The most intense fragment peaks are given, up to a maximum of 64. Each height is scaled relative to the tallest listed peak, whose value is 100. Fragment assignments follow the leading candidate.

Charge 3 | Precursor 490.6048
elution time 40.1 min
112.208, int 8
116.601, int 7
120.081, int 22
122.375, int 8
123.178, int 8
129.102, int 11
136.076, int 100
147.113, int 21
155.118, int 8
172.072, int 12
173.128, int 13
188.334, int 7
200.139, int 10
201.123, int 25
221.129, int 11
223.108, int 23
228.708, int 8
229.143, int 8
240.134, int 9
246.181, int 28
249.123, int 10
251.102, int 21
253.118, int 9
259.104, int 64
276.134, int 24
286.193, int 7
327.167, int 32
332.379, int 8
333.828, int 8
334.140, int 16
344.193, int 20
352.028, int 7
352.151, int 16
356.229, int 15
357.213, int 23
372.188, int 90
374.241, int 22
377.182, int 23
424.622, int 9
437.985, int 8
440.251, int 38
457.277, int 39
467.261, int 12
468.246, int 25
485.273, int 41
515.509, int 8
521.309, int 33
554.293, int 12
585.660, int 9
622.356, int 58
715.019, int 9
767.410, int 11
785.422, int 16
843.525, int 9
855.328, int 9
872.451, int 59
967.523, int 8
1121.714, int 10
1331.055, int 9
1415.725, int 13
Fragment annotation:
mz,ion
147.113,y1
246.181,y2
374.241,y3
521.309,y4
622.356,y5
785.422,y6
872.451,y7
201.123,b2
372.188,b4
485.273,b5
129.102,y1-18
356.229,y3-18
357.213,y3-17
767.410,y6-18
967.523,y8-18
240.134,b3-18
467.261,b5-18
468.246,b5-17
173.128,a2
344.193,a4
457.277,a5
172.072,int. GN
221.129,int. TF-28
223.108,int. SY-28
249.123,int. TF
251.102,int. SY
259.104,int. SGN
276.134,int. FQ
334.140,int. SYT-18
352.151,int. SYT
377.182,int. TFQ
120.081,F immonium
136.076,Y immonium
Top hit: LSGNILSYTFQVK (confidence 99%)
PTMs: none
Formula: C68H108N16O20
Matched intensity: 76%
Backbone bonds with an ion: 10 of 12
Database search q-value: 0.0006
Observed mass: 1468.793 Da
Order taken from the database: L1-S2, G3-N4

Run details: Protease for the digest: trypsin. The spectra were recorded on Q Exactive.